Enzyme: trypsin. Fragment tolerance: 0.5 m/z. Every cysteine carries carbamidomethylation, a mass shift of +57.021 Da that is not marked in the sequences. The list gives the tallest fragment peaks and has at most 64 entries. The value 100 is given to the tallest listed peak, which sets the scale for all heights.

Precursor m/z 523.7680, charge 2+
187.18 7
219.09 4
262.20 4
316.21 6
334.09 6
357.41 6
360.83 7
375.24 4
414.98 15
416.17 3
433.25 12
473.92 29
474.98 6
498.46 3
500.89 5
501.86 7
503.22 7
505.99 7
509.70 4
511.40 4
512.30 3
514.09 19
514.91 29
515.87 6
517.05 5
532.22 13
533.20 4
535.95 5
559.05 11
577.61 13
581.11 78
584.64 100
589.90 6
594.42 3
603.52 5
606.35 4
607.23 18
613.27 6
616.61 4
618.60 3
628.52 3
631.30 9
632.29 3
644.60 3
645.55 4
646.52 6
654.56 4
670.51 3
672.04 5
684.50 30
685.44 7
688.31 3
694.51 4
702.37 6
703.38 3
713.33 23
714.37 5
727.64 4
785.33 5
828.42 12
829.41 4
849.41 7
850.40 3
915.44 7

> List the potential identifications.
MSDPIQISR
Match probability: 99%

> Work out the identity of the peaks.
262.20 y2, 375.24 y3, 503.22 y4, 713.33 y6, 828.42 y7, 414.98 y7++, 915.44 y8, 219.09 b2, 334.09 b3, 785.33 b7, 514.91 parent-H2O++, 714.37 y6 M+1, 829.41 y7 M+1